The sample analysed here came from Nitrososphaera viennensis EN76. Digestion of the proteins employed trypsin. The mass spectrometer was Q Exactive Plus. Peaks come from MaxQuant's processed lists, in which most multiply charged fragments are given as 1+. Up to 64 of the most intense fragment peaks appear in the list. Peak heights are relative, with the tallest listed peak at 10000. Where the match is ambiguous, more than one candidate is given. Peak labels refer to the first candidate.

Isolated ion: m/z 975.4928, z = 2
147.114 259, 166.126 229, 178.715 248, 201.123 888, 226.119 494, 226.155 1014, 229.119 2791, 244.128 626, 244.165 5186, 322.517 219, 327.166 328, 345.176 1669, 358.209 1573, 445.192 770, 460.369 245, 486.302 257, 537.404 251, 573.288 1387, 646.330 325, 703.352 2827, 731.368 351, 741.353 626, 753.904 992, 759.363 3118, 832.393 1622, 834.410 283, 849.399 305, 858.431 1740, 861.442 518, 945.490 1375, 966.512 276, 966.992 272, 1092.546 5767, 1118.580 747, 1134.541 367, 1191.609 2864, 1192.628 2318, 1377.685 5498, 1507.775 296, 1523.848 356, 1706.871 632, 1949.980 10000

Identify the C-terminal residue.
The residue is lysine (K).

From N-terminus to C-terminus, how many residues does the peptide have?
16 amino acid residues.

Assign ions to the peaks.
147.114 -> y1 | 244.165 -> y2 | 358.209 -> y3 | 486.302 -> y4 | 646.330 -> y5 | 703.352 -> y6 | 832.393 -> y7 | 945.490 -> y8 | 1092.546 -> y9 | 1191.609 -> y10 | 1377.685 -> y11 | 861.442 -> y14++ | 229.119 -> b2 | 445.192 -> b4 | 573.288 -> b5 | 759.363 -> b6 | 858.431 -> b7 | 1118.580 -> b9 | 226.155 -> y2-H2O | 741.353 -> b6-H2O | 201.123 -> a2 | 731.368 -> a6 | 966.992 -> precursor-NH3++ | 1949.980 -> precursor | 244.128 -> internal DK | 327.166 -> internal TDK-H2O | 345.176 -> internal TDK

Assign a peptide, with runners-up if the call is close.
  VETDKWVFIEGC[Carbamidomethyl]KNPK	0.99

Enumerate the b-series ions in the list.
b2, b4, b5, b6, b7 and b9.